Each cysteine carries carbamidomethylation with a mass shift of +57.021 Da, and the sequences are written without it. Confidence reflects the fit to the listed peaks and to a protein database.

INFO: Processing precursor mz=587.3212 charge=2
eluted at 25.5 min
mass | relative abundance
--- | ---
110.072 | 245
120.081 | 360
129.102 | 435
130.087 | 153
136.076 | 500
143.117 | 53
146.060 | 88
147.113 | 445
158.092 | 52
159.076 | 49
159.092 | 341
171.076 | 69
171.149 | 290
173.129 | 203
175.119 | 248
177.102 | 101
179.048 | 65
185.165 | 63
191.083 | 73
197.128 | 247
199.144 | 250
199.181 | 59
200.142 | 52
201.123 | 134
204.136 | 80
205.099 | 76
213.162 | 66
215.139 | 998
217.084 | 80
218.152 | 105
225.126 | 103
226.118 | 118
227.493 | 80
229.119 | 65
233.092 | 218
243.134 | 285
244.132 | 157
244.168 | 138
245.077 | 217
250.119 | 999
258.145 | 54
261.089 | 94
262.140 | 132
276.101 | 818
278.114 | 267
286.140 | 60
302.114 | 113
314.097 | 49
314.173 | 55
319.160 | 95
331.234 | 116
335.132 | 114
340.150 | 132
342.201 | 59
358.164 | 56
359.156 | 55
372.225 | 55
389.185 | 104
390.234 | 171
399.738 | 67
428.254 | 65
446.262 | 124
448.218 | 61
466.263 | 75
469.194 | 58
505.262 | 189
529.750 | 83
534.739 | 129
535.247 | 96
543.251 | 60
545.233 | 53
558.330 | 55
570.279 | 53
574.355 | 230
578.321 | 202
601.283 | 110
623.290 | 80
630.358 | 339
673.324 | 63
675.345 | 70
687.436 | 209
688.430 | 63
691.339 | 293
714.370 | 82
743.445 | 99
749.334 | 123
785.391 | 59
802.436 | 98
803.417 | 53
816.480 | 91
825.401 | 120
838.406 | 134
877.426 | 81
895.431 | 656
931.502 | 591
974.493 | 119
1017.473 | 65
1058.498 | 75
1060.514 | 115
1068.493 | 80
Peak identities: 147.113 (y1+), 218.152 (y2+), 331.234 (y3+), 446.262 (y4+), 574.355 (y5+), 687.436 (y6+), 816.480 (y7+), 931.502 (y8+), 466.263 (y8++), 243.134 (b2+), 358.164 (b3+), 129.102 (y1-H2O+), 130.087 (y1-NH3+), 201.123 (y2-NH3+), 428.254 (y4-H2O+), 399.738 (y7-H2O++), 225.126 (b2-H2O+), 340.150 (b3-H2O+), 469.194 (b4-H2O+), 825.401 (b7-H2O+), 505.262 (b9-H2O++), 215.139 (a2+), 578.321 (parent-H2O++)
Match: EIDEIKDLAK - 0.99
Molecular formula: C51H88N12O19 | Precursor mass error: -0.9 ppm | Share of listed intensity explained: 30% | Cleavages seen: 8 of 9 | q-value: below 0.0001 | From protein: Uncharacterized protein (IFI16, A0A3Q1MUY5) | Species: Bos taurus
Likely interfering peptide: NYGFWDKDK, 2+, precursor 586.77. Ions: 262.140 (y2+), 278.114 (b2+), 335.132 (b3+), 390.234 (y3+), 691.339 (y5+), 838.406 (y6+), 895.431 (y7+), 1058.498 (y8+)

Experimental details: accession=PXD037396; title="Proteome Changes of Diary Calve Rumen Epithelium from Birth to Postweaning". The sample was taken from Bos taurus. The study follows how the rumen epithelium of dairy calves changes in protein make-up from birth to after weaning. Male Holstein calves were sampled at day 0, 30, 60 and 90 of age, five per age. Their rumen epithelium was profiled by label-free shotgun proteomics. The digest was prepared with trypsin. Data were collected with HCD fragmentation on Q Exactive HF.